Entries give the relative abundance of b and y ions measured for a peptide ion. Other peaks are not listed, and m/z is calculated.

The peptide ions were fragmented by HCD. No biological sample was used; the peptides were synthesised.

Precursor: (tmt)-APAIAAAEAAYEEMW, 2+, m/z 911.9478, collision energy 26
```
mz:205.097; intensity:38; ann:y1
mz:301.207; intensity:15; ann:b1
mz:336.138; intensity:46; ann:y2
mz:465.180; intensity:8; ann:y3
mz:469.297; intensity:4; ann:b3
mz:582.381; intensity:19; ann:b4
mz:594.223; intensity:8; ann:y4
mz:653.418; intensity:15; ann:b5
mz:724.456; intensity:27; ann:b6
mz:795.493; intensity:35; ann:b7
mz:828.323; intensity:4; ann:y6
mz:924.535; intensity:46; ann:b8
mz:995.572; intensity:50; ann:b9
mz:1066.609; intensity:100; ann:b10
mz:1229.673; intensity:31; ann:b11
mz:1358.715; intensity:12; ann:b12
mz:1487.758; intensity:12; ann:b13
```

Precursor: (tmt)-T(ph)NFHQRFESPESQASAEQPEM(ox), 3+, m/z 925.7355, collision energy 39
```
mz:166.053; intensity:43; ann:y1
mz:295.096; intensity:19; ann:y2
mz:392.149; intensity:100; ann:y3
mz:411.184; intensity:6; ann:b1
mz:469.210; intensity:2; ann:b5^2+
mz:525.227; intensity:2; ann:b2
mz:672.296; intensity:3; ann:b3
mz:685.316; intensity:4; ann:b8^2+
mz:728.832; intensity:4; ann:b9^2+
mz:841.880; intensity:9; ann:b11^2+
mz:885.396; intensity:3; ann:b12^2+
mz:949.425; intensity:3; ann:b13^2+
```

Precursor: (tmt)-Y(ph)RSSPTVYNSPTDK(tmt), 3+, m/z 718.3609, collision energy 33
```
mz:315.154; intensity:3; ann:b2^2+
mz:345.205; intensity:46; ann:y4^2+
mz:358.670; intensity:3; ann:b3^2+
mz:376.276; intensity:65; ann:y1
mz:388.721; intensity:12; ann:y5^2+
mz:402.186; intensity:8; ann:b4^2+
mz:491.303; intensity:18; ann:y2
mz:501.236; intensity:12; ann:b6^2+
mz:527.274; intensity:4; ann:y7^2+
mz:550.771; intensity:29; ann:b7^2+
mz:592.350; intensity:23; ann:y3
mz:632.302; intensity:53; ann:b8^2+
mz:689.403; intensity:100; ann:y4
mz:732.840; intensity:54; ann:b10^2+
mz:776.435; intensity:47; ann:y5
mz:803.365; intensity:2; ann:b4
mz:831.890; intensity:2; ann:b12^2+
mz:889.403; intensity:24; ann:b13^2+
mz:890.478; intensity:33; ann:y6
mz:1001.465; intensity:4; ann:b6
mz:1053.541; intensity:19; ann:y7
mz:1100.534; intensity:4; ann:b7
mz:1152.610; intensity:4; ann:y8
mz:1263.597; intensity:4; ann:b8
mz:1350.710; intensity:4; ann:y10
mz:1377.640; intensity:5; ann:b9
```

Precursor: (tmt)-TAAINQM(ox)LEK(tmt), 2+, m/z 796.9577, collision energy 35
```
mz:331.218; intensity:45; ann:b1
mz:376.276; intensity:69; ann:y1
mz:402.255; intensity:59; ann:b2
mz:473.292; intensity:100; ann:b3
mz:505.318; intensity:26; ann:y2
mz:586.376; intensity:51; ann:b4
mz:618.402; intensity:22; ann:y3
mz:700.419; intensity:30; ann:b5
mz:828.478; intensity:23; ann:b6
mz:893.496; intensity:3; ann:y5
mz:975.513; intensity:3; ann:b7
mz:1007.539; intensity:3; ann:y6
mz:1120.623; intensity:2; ann:y7
mz:1217.640; intensity:2; ann:b9
```

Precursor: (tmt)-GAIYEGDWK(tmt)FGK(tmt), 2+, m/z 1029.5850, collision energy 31
```
mz:287.192; intensity:9; ann:b1
mz:358.229; intensity:27; ann:b2
mz:376.276; intensity:14; ann:y1
mz:433.297; intensity:20; ann:y2
mz:471.313; intensity:45; ann:b3
mz:580.366; intensity:23; ann:y3
mz:634.376; intensity:23; ann:b4
mz:648.379; intensity:21; ann:y7^2+
mz:712.901; intensity:4; ann:y8^2+
mz:739.906; intensity:15; ann:b9^2+
mz:763.419; intensity:39; ann:b5
mz:794.432; intensity:16; ann:y9^2+
mz:813.440; intensity:12; ann:b10^2+
mz:820.440; intensity:7; ann:b6
mz:841.951; intensity:8; ann:b11^2+
mz:850.974; intensity:14; ann:y10^2+
mz:886.493; intensity:5; ann:y11^2+
mz:935.467; intensity:100; ann:b7
mz:937.624; intensity:17; ann:y4
mz:1121.547; intensity:9; ann:b8
mz:1123.703; intensity:94; ann:y5
mz:1238.730; intensity:7; ann:y6
mz:1295.751; intensity:36; ann:y7
mz:1424.794; intensity:16; ann:y8
mz:1478.804; intensity:12; ann:b9
mz:1587.857; intensity:22; ann:y9
mz:1625.873; intensity:6; ann:b10
mz:1682.894; intensity:4; ann:b11
mz:1700.941; intensity:7; ann:y10
```

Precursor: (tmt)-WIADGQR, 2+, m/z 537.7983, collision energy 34
```
mz:175.119; intensity:37; ann:y1
mz:360.199; intensity:100; ann:y3
mz:416.250; intensity:22; ann:b1
mz:475.226; intensity:2; ann:y4
mz:529.334; intensity:15; ann:b2
mz:546.263; intensity:12; ann:y5
mz:600.371; intensity:15; ann:b3
mz:659.347; intensity:16; ann:y6
mz:715.398; intensity:76; ann:b4
mz:772.419; intensity:10; ann:b5
mz:900.478; intensity:17; ann:b6
```

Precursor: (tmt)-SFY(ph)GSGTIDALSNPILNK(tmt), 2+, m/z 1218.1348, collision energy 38
```
mz:317.202; intensity:42; ann:b1
mz:376.276; intensity:62; ann:y1
mz:464.271; intensity:31; ann:b2
mz:490.319; intensity:86; ann:y2
mz:603.403; intensity:71; ann:y3
mz:707.300; intensity:25; ann:b3
mz:716.487; intensity:4; ann:y4
mz:764.322; intensity:13; ann:b4
mz:813.540; intensity:100; ann:y5
mz:851.354; intensity:7; ann:b5
mz:908.375; intensity:8; ann:b6
mz:927.582; intensity:16; ann:y6
mz:1009.423; intensity:7; ann:b7
mz:1014.615; intensity:27; ann:y7
mz:1122.507; intensity:7; ann:b8
mz:1127.699; intensity:12; ann:y8
mz:1198.736; intensity:22; ann:y9
mz:1237.534; intensity:43; ann:b9
mz:1308.571; intensity:17; ann:b10
mz:1313.763; intensity:8; ann:y10
mz:1421.655; intensity:11; ann:b11
mz:1622.730; intensity:9; ann:b13
```

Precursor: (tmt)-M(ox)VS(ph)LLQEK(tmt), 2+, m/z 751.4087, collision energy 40
```
mz:376.276; intensity:100; ann:y1
mz:377.206; intensity:45; ann:b1
mz:476.274; intensity:8; ann:b2
mz:505.318; intensity:56; ann:y2
mz:563.310; intensity:5; ann:y7^2+
mz:633.377; intensity:68; ann:y3
mz:746.461; intensity:41; ann:y4
mz:859.545; intensity:28; ann:y5
```

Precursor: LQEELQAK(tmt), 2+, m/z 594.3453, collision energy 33
```
mz:242.150; intensity:72; ann:b2
mz:371.193; intensity:27; ann:b3
mz:376.276; intensity:64; ann:y1
mz:447.313; intensity:100; ann:y2
mz:500.235; intensity:23; ann:b4
mz:537.803; intensity:4; ann:y7^2+
mz:575.371; intensity:98; ann:y3
mz:613.319; intensity:6; ann:b5
mz:688.456; intensity:52; ann:y4
mz:817.498; intensity:31; ann:y5
mz:946.541; intensity:69; ann:y6
```

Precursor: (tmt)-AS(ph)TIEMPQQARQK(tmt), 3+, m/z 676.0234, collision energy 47
```
mz:301.207; intensity:100; ann:b1
mz:330.721; intensity:3; ann:y3^2+
mz:366.240; intensity:5; ann:y4^2+
mz:376.276; intensity:78; ann:y1
mz:430.269; intensity:5; ann:y5^2+
mz:468.206; intensity:5; ann:b2
mz:504.334; intensity:58; ann:y2
mz:542.825; intensity:28; ann:y7^2+
mz:569.253; intensity:3; ann:b3
mz:608.345; intensity:15; ann:y8^2+
mz:660.435; intensity:6; ann:y3
mz:672.866; intensity:6; ann:y9^2+
mz:682.337; intensity:5; ann:b4
mz:729.408; intensity:6; ann:y10^2+
mz:811.380; intensity:12; ann:b5
mz:859.531; intensity:4; ann:y5
mz:1084.642; intensity:34; ann:y7
mz:1215.683; intensity:10; ann:y8
mz:1344.726; intensity:5; ann:y9
```

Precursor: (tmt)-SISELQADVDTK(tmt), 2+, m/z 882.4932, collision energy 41
```
mz:317.202; intensity:98; ann:b1
mz:376.276; intensity:36; ann:y1
mz:430.286; intensity:39; ann:b2
mz:477.323; intensity:100; ann:y2
mz:517.318; intensity:41; ann:b3
mz:592.350; intensity:22; ann:y3
mz:646.361; intensity:93; ann:b4
mz:691.419; intensity:25; ann:y4
mz:759.445; intensity:33; ann:b5
mz:806.446; intensity:11; ann:y5
mz:877.483; intensity:12; ann:y6
mz:887.504; intensity:24; ann:b6
mz:958.541; intensity:6; ann:b7
mz:1005.541; intensity:5; ann:y7
mz:1073.568; intensity:22; ann:b8
mz:1118.625; intensity:3; ann:y8
mz:1172.636; intensity:2; ann:b9
mz:1287.663; intensity:5; ann:b10
mz:1334.700; intensity:3; ann:y10
```